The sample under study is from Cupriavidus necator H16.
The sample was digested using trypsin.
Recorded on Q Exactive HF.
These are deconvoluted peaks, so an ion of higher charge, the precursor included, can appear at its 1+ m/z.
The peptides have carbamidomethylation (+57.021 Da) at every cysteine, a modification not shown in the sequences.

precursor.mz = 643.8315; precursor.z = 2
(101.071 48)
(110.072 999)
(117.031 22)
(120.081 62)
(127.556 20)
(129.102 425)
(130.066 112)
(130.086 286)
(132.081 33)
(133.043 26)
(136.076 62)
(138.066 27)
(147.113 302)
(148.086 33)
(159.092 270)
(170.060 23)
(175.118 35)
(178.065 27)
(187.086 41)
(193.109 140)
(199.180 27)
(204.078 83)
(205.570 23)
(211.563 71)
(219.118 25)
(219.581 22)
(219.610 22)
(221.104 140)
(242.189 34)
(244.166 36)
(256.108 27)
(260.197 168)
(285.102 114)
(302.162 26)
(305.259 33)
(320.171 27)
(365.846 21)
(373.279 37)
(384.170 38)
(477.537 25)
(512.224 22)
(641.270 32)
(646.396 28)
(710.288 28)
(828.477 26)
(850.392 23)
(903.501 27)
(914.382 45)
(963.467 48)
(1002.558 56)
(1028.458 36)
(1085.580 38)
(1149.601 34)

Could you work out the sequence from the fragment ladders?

The precursor, m/z 643.8315 with charge state 2+, has neutral mass 1285.648 Da.

Reading from the C-terminal end, the y series starts at water plus a proton (19.018):
y1 147.113: +128.095 = K
y2 260.197: +113.084 = L/I
y3 373.279: +113.082 = L/I
y5 646.396: +273.117 = a gap, perhaps C(+57.02) + L/I, or S + W
y7 903.501: +257.105 = a gap, perhaps A + W, or E + Q
y8 1002.558: +99.057 = V
y9 1149.601: +147.043 = M(+15.99)
Spacing between the final y ion and MH+: 137.05 = H

b series | from N-terminus | start H+ (1.007):
b2 285.102: +284.095 = a gap, perhaps H + M(+15.99)
b3 384.170: +99.068 = V
b4 512.224: +128.054 = Q
b5 641.270: +129.046 = E
b7 914.382: +273.112 = a gap, perhaps C(+57.02) + L/I, or S + W
What remains between the final b ion and the whole peptide (MH+, less water)? 354.26 = an unread stretch

The steps fix HM[+15.9949]VQE[gap 273.112]LLK, where a mass stands for residues that they leave open. Read L as L or I.

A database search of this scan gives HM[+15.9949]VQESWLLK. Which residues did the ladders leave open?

273.112 Da is SW, whose residues add up to 273.111.
The whole peptide comes to 1285.649 Da, against 1285.648 measured.

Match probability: 99%
Labelled peaks:
101.071,imm Q
110.072,imm H
129.102,y1-18
130.086,y1-17
147.113,y1
159.092,imm W
221.104,b2-64
242.189,y2-18
260.197,y2
285.102,b2
320.171,b3-64
373.279,y3
384.170,b3
512.224,b4
641.270,b5
646.396,y5
710.288,b6-18
903.501,y7
914.382,b7
963.467,b8-64
1002.558,y8
1149.601,y9